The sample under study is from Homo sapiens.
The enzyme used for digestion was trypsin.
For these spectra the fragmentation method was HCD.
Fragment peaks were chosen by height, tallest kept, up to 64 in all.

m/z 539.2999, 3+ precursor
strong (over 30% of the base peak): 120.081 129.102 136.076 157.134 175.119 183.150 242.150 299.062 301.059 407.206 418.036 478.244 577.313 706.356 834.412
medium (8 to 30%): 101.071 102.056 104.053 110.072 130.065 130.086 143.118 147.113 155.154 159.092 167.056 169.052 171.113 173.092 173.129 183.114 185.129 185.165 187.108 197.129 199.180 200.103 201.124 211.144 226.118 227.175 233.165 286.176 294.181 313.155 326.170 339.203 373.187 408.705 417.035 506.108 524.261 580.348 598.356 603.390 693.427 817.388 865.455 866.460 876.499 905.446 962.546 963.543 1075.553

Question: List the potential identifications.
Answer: LATALAGLAQEVATMR
Reliability: very high
Lower-ranked matches: none in contention

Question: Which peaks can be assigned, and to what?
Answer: 478.244 y(4), 577.313 y(5), 706.356 y(6), 175.119 y(1), 834.412 y(7), 157.134 a(2), 242.150 internal LAG, 407.206 y(3), 905.446 y(8), 185.129 b(2), 580.348 b(7)-H2O, 817.388 y(7)-NH3, 101.071 Q immonium, 102.056 E immonium, 598.356 b(7), 408.705 y(7)-H2O^2, 286.176 b(3), 693.427 b(8)-H2O, 1075.553 y(10), 339.203 b(4)-H2O, 104.053 M immonium

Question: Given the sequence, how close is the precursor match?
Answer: Calculated m/z: 539.2994; error: +1.0 ppm.

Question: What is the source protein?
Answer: Protein KRBA1 (KRBA1, A5PL33), residues 817 to 832.

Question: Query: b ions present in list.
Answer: b2, b3 and b7.

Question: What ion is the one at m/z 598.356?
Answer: m/z 598.356 is due to b(7), that is, the first 7 residues (LATALAG), charge 1+.